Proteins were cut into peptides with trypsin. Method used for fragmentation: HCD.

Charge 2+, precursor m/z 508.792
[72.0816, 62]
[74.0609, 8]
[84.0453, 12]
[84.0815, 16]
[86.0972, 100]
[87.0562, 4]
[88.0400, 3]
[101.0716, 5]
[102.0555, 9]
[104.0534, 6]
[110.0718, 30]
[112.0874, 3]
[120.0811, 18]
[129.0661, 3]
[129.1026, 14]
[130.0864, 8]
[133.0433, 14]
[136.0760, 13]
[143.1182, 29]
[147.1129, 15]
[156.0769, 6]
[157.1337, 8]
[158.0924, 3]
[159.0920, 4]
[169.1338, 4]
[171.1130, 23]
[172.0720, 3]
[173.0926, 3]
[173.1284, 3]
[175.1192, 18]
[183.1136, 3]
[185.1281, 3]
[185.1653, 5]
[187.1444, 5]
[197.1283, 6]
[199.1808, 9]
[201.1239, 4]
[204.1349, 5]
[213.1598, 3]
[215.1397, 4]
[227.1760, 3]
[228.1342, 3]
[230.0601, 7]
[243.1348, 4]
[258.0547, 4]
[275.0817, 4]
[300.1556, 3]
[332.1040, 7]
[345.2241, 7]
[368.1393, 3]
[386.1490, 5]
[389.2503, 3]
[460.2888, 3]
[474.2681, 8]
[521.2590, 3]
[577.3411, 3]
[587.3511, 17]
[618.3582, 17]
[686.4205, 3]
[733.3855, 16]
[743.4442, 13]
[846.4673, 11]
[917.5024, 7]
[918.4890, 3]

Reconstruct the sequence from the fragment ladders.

Precursor record: m/z 508.792 | charge 2+ | neutral mass 1015.569 Da.

Reading the y ions from the C-terminus, with water plus a proton (19.018) as the start:
y1 175.1192: +156.1014 = R
y3 389.2503: +214.1311 = a gap consistent with L/I + T
y4 460.2888: +71.0385 = A
y6 618.3582: +158.0694 = a gap consistent with A + S, or G + T
y7 733.3855: +115.0273 = D
y8 846.4673: +113.0818 = L/I
y9 917.5024: +71.0351 = A
Remainder from the last y ion to MH+: 99.07 = V

From these steps alone: VALD<158.0694>A<214.1311>R. Any L could be I.

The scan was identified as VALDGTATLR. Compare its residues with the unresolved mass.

- GT: calculated 158.069, observed 158.0694
- TL: calculated 214.132, observed 214.1311
Peptide mass: 1015.566 Da (calculated).

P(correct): 0.99
Assigned peaks: 72.0816 (immonium V), 74.0609 (immonium T), 86.0972 (immonium L/I), 88.0400 (immonium D), 112.0874 (immonium R-NH3), 143.1182 (a2), 157.1337 (AL-CO internal), 158.0924 (y1-NH3), 171.1130 (b2), 173.0926 (TA internal), 175.1192 (y1), 185.1281 (AL internal), 187.1444 (TL-CO internal), 197.1283 (TL-H2O internal), 215.1397 (TL internal), 300.1556 (ALD internal), 389.2503 (y3), 460.2888 (y4), 618.3582 (y6), 733.3855 (y7), 846.4673 (y8), 917.5024 (y9)